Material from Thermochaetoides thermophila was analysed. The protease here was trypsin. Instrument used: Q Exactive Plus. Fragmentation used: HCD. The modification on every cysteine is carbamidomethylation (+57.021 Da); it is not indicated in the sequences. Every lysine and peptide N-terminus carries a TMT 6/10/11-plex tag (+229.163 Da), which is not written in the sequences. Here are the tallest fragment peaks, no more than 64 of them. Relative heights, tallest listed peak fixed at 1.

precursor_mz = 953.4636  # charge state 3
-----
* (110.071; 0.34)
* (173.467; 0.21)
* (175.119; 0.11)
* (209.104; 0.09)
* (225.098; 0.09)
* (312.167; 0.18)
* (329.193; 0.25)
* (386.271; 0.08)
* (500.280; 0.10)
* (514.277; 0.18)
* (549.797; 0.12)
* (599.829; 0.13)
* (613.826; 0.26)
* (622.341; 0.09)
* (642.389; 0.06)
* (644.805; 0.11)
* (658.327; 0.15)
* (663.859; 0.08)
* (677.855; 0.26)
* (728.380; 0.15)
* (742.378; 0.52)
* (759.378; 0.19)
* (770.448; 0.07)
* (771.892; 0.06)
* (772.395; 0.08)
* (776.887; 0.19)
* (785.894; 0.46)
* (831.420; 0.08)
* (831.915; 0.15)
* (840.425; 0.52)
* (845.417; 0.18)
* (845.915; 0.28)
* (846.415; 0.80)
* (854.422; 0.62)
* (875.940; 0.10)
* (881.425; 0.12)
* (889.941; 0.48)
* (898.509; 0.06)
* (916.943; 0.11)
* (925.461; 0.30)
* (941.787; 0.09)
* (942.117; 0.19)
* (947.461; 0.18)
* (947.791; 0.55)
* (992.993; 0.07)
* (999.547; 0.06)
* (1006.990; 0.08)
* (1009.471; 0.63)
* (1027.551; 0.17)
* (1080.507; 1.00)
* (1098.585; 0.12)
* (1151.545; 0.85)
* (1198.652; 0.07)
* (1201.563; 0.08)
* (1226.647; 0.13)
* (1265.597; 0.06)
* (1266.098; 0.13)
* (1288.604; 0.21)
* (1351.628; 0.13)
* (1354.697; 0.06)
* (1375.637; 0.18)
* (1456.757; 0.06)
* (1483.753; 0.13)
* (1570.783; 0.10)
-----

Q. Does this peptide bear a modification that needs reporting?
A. No.

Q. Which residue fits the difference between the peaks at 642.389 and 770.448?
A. For a gap of 128.059, the match is glutamine (Q), with residue mass 128.059.

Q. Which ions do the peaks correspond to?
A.
175.119,y1 +R
329.193,y3 +PG
658.327,y6 +SNQ
759.378,y7 +T
846.415,y8 +S
1009.471,y9 +Y
1080.507,y10 +A
1151.545,y11 +A
1288.604,y12 +H
644.805,y12(2+)
1375.637,y13 +S
386.271,b1 +R
642.389,b3 +QQ
770.448,b4 +Q
898.509,b5 +Q
1027.551,b6 +E
514.277,b6(2+)
1098.585,b7 +A
549.797,b7(2+)
1226.647,b8 +Q
613.826,b8(2+)
1354.697,b9 +Q
677.855,b9(2+)
1483.753,b10 +E
742.378,b10(2+)
1570.783,b11 +S
785.894,b11(2+)
854.422,b12(2+) +H
889.941,b13(2+) +A
925.461,b14(2+) +A
1006.990,b15(2+) +Y
1201.563,b19(2+)
1265.597,b20(2+) +Q
312.167,y3-NH3
776.887,b11-H2O(2+)
845.417,b12-H2O(2+)
845.915,b12-NH3(2+)
881.425,b13-NH3(2+)
916.943,b14-NH3(2+)
999.547,a6
1198.652,a8
947.461,parent-H2O(3+)
947.791,parent-NH3(3+)
209.104,internal-HA
225.098,internal-SH
110.071,immonium H
1266.098,b20(2+) iso1

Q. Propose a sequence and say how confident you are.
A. RQQQQEAQQESHAAYSTSNQPGR
Estimated confidence: 99%

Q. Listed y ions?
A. y1, y3, y6, y7, y8, y9, y10, y11, y12 and y13.